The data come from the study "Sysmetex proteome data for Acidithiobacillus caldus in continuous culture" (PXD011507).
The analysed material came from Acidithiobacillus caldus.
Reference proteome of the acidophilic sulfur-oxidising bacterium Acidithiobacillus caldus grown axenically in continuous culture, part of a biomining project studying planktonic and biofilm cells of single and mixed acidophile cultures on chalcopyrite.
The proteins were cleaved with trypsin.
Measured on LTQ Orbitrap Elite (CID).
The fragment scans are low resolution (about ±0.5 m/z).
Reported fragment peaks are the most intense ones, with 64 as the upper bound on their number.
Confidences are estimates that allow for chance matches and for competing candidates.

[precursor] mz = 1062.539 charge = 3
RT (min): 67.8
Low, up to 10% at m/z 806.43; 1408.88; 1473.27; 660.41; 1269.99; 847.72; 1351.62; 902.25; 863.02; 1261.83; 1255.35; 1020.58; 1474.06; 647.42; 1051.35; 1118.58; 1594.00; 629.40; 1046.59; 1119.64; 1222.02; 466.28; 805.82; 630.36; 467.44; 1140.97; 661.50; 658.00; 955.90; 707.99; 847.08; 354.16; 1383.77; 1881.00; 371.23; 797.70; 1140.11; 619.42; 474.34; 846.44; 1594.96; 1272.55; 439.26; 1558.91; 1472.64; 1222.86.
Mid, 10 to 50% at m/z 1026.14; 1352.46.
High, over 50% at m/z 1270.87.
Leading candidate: QLELYPYNDPTQLPVTPVRDADGEWLR
Confidence: 90%
Monoisotopic mass: 3184.5829 Da
Source protein: Alpha-glucan phosphorylase (BAE27_13410, A0A1E7YJX5)
Species: Acidithiobacillus caldus
Residues whose order the peaks leave open: Q1-E3, Y7-L13, P14-D22, G23-R27
Annotated peaks: y5 at 660.41; y22++ at 1269.99; y23++ at 1351.62; b5 at 647.42; b9-H2O at 1118.58; b5-H2O at 629.40; b9-H2O isotope at 1119.64; y21++ at 1222.02; b4-H2O at 466.28; y14++ at 805.82; y5 isotope at 661.50; b3 at 371.23